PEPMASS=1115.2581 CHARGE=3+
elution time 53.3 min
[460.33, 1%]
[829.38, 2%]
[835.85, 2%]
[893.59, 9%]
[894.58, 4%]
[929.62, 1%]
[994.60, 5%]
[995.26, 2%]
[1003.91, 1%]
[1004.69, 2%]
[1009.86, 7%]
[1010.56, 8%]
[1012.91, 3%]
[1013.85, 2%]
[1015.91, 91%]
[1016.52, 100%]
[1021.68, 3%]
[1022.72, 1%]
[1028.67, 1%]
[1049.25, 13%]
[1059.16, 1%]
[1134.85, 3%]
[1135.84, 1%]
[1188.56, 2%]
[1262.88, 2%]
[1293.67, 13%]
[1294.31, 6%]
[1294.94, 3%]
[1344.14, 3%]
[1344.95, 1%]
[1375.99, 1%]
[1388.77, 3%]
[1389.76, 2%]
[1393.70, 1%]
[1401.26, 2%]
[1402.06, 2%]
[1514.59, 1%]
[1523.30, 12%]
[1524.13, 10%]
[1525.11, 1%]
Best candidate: SLVPM(+15.99)NTPIC(+57.02)VVC(+57.02)EAPLALQLQPQASLHLK, 90%
Mass error: +0.7 ppm
Matched intensity: 39%
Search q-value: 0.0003
Neutral mass: 3342.752 Da
Peak annotations: y8 at 893.59, y8 13C at 894.58, y27^3+ at 1015.91, y9 at 1021.68, y9 13C at 1022.72, y10 at 1134.85, y10 13C at 1135.84, y23^2+ at 1293.67, y24^2+ at 1344.14

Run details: Instrument: Orbitrap Fusion ETD; fragmentation: CID. Fragment tolerance: 0.5 m/z. These are synthetic peptides, not a digest.